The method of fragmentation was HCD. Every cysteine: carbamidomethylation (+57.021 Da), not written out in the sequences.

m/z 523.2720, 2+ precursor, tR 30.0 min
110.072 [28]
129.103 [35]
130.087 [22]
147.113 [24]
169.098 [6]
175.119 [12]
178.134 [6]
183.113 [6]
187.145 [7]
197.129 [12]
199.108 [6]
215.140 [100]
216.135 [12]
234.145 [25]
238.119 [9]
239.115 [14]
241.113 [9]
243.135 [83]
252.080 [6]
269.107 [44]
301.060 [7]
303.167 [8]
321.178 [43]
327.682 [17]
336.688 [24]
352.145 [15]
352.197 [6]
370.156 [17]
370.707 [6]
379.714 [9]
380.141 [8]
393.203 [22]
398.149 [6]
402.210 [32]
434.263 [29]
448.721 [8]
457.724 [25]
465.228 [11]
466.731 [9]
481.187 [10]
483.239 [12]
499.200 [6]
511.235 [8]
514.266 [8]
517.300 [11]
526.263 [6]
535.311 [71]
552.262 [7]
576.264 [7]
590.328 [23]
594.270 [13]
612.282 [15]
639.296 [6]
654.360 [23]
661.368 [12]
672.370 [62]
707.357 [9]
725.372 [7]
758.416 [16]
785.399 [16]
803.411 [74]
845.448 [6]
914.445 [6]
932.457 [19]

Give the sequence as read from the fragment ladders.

The precursor's neutral mass is 1044.529 Da, given m/z 523.2720 and charge 2+.

y series from the C-terminal end, starting value H2O + H+ (19.018):
y1 147.113: +128.095 = K
y2 234.145: +87.032 = S
y3 321.178: +87.033 = S
y4 434.263: +113.085 = L/I
y5 535.311: +101.048 = T
y6 672.370: +137.059 = H
y7 803.411: +131.041 = M
y8 932.457: +129.046 = E
How far from the last y ion to MH+? 113.08 = L/I

In the b series, reading runs from the N-terminus and begins at a proton (1.007):
b2 243.135: +242.128 = a gap that fits E + L/I, or K + N (order open)
b4 511.235: +268.100 = a gap that fits H + M (order open)
b5 612.282: +101.047 = T
b6 725.372: +113.090 = L/I
Remainder from the last b ion to MH+ minus water: 302.15 = a gap (residues unknown)

The peptide LEMHTISSK is the match, with a theoretical mass of 1044.527 Da. The masses do not tell L from I, so that choice is not read from the ladders.

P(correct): 99%
Explained peaks: a2 (215.140), b2 (243.135), y7 (803.411), y5 (535.311), y6 (672.370), int(MH) (269.107), y3 (321.178), y1-H2O (129.103), y7^2 (402.210), y4 (434.263), Imm-H (110.072), y8-H2O^2 (457.724), y2 (234.145), y1 (147.113), y6^2 (336.688), y6-H2O (654.360), y7-H2O^2 (393.203), y1-NH3 (130.087), y8 (932.457), y6-H2O^2 (327.682), int(MHT) (370.156), y7-H2O (785.399), b5 (612.282), int(MHT-H2O) (352.145), int(HT) (239.115), b5-H2O (594.270), a4 (483.239), y2-H2O (216.135), y5-H2O (517.300), b6-H2O (707.357), y8^2 (466.731), int(MH-CO) (241.113), int(EMH-H2O) (380.141), parent-H2O^2 (514.266), b4 (511.235), y3-H2O (303.167), b6 (725.372), int(EMH) (398.149), int(HTI) (352.197), y8-H2O (914.445), int(EMHT) (499.200)